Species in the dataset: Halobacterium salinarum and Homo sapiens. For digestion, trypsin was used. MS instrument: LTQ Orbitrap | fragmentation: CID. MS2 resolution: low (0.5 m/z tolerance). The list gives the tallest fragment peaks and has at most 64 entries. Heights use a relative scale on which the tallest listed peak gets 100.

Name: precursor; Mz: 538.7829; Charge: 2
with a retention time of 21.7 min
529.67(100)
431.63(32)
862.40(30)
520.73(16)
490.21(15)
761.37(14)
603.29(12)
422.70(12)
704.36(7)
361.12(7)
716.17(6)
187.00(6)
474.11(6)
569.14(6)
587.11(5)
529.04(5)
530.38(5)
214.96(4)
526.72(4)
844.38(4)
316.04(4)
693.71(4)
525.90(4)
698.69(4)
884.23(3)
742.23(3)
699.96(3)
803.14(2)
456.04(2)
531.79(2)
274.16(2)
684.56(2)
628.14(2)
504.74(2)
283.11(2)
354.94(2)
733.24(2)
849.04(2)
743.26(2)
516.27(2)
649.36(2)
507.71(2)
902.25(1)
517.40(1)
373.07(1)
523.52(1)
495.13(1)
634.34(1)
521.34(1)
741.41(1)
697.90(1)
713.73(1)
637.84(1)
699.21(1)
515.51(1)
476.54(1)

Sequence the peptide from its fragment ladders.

Precursor (2+) at m/z 538.7829: neutral mass 1075.551 Da.

y series, C-terminal end first, starting from the mass of water plus a proton (19.018):
y2 274.16: +255.14 = a gap, perhaps R + V
y3 361.12: +86.96 = S
y4 490.21: +129.09 = E
y5 603.29: +113.08 = L/I
y6 704.36: +101.07 = T
y7 761.37: +57.01 = G
y8 862.40: +101.03 = T
Beyond the last y ion, up to the whole peptide (MH+): 214.16 = a gap, perhaps D + V, or L/I + T

Reading the b ions from the N-terminus, with a proton (1.007) as the start:
b2 214.96: +213.95 = a gap, perhaps D + V, or L/I + T
b3 316.04: +101.08 = T
b5 474.11: +158.07 = a gap, perhaps A + S, or G + T
b6 587.11: +113.00 = L/I
b7 716.17: +129.06 = E
b8 803.14: +86.97 = S
How far from the last b ion to MH+ minus water? 255.41 = a gap, perhaps R + V

Together the steps give [213.95 Da]TGTLES[255.14 Da], with each open stretch written as its mass. Read L as L or I.

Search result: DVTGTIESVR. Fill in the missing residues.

DV accounts for the 213.95 gap (calc. 214.095).
VR accounts for the 255.14 gap (calc. 255.170).
Peptide mass: 1075.551 Da (calculated).

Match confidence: 0.99
Fragment annotation: 187.00 (a2+) | 214.96 (b2+) | 274.16 (y2+) | 316.04 (b3+) | 361.12 (y3+) | 422.70 (y8-H2O++) | 431.63 (y8++) | 456.04 (b5-H2O+) | 474.11 (b5+) | 490.21 (y4+) | 529.67 (p-H2O++) | 569.14 (b6-H2O+) | 587.11 (b6+) | 603.29 (y5+) | 704.36 (y6+) | 716.17 (b7+) | 761.37 (y7+) | 803.14 (b8+) | 844.38 (y8-H2O+) | 862.40 (y8+)